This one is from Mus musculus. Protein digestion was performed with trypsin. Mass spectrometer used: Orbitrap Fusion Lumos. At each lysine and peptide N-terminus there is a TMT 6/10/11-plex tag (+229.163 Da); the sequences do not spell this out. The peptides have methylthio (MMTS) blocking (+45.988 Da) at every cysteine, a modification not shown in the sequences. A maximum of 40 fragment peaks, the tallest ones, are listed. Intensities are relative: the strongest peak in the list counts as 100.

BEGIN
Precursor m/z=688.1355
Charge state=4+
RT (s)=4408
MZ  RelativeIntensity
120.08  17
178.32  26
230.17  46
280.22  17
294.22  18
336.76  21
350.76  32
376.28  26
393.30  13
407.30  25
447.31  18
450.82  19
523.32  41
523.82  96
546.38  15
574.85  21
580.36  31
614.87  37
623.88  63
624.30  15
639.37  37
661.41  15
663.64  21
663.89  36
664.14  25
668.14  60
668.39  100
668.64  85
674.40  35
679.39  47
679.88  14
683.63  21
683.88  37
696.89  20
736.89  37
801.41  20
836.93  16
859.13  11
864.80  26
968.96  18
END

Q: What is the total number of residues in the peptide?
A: It contains 17 residues.

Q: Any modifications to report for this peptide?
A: Yes, it has phosphorylation on Y5.

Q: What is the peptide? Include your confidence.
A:
#1 KLLSY(+79.97)VDDEAFIRDVAK - 99%

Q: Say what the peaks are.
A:
mz,ion
376.28,y1
447.31,y2
546.38,y3
661.41,y4
574.85,y8^2+
639.37,y9^2+
696.89,y10^2+
968.96,y14^2+
294.22,b1^2+
350.76,b2^2+
407.30,b3^2+
450.82,b4^2+
736.89,b8^2+
801.41,b9^2+
836.93,b10^2+
663.64,precursor-H3PO4^4+
683.63,precursor-H2O^4+
683.88,precursor-NH3^4+
120.08,F immonium
230.17,intact tag
663.89,precursor-H3PO4^4+ iso1
664.14,precursor-H3PO4^4+ iso2